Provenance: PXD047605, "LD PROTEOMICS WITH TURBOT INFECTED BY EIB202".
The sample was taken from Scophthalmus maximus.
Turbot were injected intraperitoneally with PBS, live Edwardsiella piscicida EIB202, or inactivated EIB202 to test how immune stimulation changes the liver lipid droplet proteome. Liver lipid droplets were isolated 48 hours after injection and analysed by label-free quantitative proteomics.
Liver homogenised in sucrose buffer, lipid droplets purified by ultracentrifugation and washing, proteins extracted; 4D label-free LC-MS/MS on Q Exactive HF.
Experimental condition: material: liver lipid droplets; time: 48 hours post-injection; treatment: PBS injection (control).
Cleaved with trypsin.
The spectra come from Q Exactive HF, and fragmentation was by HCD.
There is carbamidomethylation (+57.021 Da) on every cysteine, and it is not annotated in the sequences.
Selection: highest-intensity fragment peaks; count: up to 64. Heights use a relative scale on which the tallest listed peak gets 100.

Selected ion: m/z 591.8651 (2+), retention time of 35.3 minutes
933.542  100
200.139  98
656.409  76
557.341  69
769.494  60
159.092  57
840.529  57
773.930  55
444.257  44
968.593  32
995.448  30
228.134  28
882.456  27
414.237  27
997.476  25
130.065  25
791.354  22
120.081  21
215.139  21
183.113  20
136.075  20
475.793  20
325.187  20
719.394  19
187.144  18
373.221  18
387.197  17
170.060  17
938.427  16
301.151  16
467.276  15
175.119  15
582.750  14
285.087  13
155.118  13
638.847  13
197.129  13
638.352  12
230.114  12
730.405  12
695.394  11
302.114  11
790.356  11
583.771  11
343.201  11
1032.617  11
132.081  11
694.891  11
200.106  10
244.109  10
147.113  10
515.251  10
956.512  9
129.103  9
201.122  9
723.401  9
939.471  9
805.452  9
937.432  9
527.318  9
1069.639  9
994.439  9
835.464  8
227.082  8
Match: ITQALVLAPTR
ID confidence: 99%
Molecular formula: C53H95N15O15
Calculated monoisotopic mass: 1181.7132 Da
Mass error: +2.1 ppm
Bond coverage: 9 of 10
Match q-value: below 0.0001
Observed mass: 1181.716 Da
Residues the ladder does not order: P9-T10
Annotated peaks: y1+ at 175.119; a2+ at 187.144; b2-H2O+ at 197.129; b2+ at 215.139; internal-TQA at 301.151; b3-H2O+ at 325.187; b3+ at 343.201; y3+ at 373.221; b4+ at 414.237; y4+ at 444.257; y9-H2O++ at 475.793; b5+ at 527.318; y5+ at 557.341; y6+ at 656.409; y7+ at 769.494; y8+ at 840.529; y9+ at 968.593; y10+ at 1069.639